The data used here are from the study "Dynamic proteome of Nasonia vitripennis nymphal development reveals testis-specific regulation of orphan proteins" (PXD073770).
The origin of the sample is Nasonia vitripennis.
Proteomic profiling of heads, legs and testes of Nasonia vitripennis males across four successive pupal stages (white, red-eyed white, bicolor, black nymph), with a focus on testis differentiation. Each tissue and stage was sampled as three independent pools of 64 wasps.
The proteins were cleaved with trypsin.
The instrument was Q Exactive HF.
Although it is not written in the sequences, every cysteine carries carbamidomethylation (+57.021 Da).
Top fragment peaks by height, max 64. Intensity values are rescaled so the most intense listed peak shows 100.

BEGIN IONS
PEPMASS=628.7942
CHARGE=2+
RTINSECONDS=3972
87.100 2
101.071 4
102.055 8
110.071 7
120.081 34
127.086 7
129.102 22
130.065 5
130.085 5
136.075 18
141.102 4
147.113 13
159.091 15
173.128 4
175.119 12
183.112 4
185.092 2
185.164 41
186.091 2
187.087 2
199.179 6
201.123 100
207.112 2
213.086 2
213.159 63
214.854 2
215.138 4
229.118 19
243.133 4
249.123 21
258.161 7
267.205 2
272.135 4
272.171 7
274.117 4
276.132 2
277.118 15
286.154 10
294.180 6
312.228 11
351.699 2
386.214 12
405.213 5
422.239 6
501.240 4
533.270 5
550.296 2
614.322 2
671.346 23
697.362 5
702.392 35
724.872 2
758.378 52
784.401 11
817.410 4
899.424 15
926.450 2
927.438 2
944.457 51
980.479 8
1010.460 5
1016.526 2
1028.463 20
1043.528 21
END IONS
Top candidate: DIEDSFQQFK
Estimated confidence: 99%
PTMs: none; Formula: C56H81N13O20; Theoretical neutral mass: 1255.5721 Da; Backbone bonds with an ion: 8 of 9; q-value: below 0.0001; From protein: GB1/RHD3-type G domain-containing protein (100123659, A0A7M7QWV9); Protein's organism: Nasonia vitripennis; Neutral mass: 1255.574 Da
Identified fragments:
ion	m/z
y1	147.113
y2	294.180
y3	422.239
y4	550.296
y5	697.362
y6	784.401
y7	899.424
y8	1028.463
b2	229.118
y1-H2O	129.102
y1-NH3	130.085
y3-NH3	405.213
y4-NH3	533.270
y8-H2O	1010.460
a2	201.123
immonium Q	101.071
immonium E	102.055
immonium F	120.081
Probable co-eluting peptide: VLVWSGLDNPR, charge 2, m/z 628.35; its peaks: y1 175.119, b2 213.159, y2 272.171, b3 312.228, y3 386.214, y4 501.240, y5 614.322, y6 671.346, y7 758.378, y8 944.457, y9 1043.528